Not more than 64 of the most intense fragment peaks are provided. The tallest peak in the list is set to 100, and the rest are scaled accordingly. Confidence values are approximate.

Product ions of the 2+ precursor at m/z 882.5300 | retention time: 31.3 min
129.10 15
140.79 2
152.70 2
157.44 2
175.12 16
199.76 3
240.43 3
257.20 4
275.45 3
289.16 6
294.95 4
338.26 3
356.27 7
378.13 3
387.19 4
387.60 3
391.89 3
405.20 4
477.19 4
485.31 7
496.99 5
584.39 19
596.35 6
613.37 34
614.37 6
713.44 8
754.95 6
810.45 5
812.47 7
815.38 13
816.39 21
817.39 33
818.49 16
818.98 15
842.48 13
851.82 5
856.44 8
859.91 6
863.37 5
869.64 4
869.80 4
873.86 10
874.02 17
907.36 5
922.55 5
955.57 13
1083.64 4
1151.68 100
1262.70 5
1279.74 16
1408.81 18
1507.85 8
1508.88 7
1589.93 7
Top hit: KKVEQPVIEEPALKR
Probability: 0.99
Molecular formula: C79H138N22O23
Precursor mass error: +8.5 ppm
Matched intensity: 57%
Backbone bonds with an ion: 10 of 14
Protein's organism: Homo sapiens
Residues the ladder does not order: P6-V7, P11-K14
Labelled peaks: y1 175.12; y5 584.39; y6 713.44; y7 842.48; y8 955.57; y10 1151.68; y11 1279.74; y12 1408.81; y13 1507.85; y14++ 818.49; b2 257.20; b3 356.27; b4 485.31; b5 613.37; b14 1589.93; y11-NH3 1262.70; b3-H2O 338.26; b5-NH3 596.35; p-NH3++ 874.02

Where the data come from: Sample from Homo sapiens. The sample was digested using trypsin. Fragmented using HCD.